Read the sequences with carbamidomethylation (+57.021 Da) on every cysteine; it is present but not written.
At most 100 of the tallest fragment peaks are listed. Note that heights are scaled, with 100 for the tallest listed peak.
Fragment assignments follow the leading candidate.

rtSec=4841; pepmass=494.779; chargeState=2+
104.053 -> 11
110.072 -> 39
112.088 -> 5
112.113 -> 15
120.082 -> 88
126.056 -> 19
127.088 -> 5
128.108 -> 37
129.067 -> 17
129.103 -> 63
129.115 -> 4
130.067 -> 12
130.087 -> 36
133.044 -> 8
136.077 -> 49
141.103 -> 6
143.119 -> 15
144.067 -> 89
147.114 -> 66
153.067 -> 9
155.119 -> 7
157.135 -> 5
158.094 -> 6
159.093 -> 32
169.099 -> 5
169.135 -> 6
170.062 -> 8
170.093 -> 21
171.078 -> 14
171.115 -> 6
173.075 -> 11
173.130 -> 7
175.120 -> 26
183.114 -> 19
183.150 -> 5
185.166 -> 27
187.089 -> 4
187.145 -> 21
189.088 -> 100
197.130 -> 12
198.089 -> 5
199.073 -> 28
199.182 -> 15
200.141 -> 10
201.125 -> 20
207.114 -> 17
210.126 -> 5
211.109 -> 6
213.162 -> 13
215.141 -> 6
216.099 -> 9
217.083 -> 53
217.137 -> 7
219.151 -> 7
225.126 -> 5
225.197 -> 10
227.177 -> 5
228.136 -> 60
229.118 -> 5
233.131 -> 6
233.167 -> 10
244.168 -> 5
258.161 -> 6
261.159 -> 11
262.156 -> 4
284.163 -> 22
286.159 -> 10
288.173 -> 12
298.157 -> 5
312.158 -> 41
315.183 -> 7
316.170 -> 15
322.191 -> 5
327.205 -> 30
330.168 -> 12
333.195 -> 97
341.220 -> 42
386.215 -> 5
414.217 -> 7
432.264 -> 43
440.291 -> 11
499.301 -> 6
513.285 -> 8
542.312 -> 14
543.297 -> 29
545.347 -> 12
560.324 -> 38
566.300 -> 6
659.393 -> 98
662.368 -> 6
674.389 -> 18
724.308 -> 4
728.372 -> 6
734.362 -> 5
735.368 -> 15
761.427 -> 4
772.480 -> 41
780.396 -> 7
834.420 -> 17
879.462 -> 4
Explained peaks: 129.103 y1-H2O | 130.087 y1-NH3 | 147.114 y1 | 159.093 immonium W | 189.088 a2 | 199.073 b2-H2O | 217.083 b2 | 312.158 b3-H2O | 315.183 y2-H2O | 316.170 y2-NH3 | 327.205 internal VQV | 330.168 b3 | 333.195 y2 | 341.220 internal IVQ | 414.217 internal QVW | 432.264 y3 | 440.291 internal IVQV | 513.285 internal VQVW | 542.312 y4-H2O | 543.297 y4-NH3 | 560.324 y4 | 659.393 y5 | 772.480 y6
ID: DTIVQVWK
Reliability: secure, 99%
Modifications: none; Formula: C46H73N11O13; Bond coverage: 6 of 7; Measured neutral mass: 987.543 Da

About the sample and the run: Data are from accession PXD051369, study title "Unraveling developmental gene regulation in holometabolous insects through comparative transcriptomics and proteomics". The sample is from Bombyx mori. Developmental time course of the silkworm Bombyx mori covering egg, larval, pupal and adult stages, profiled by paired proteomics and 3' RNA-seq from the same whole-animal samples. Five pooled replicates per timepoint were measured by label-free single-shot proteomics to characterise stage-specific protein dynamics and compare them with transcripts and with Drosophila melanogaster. Conditions of this sample: material: whole animal; time: egg, freshly laid (white); stage: egg. Enzymatic digestion was performed using trypsin. Note that the data were acquired on Orbitrap Exploris 480 with HCD fragmentation.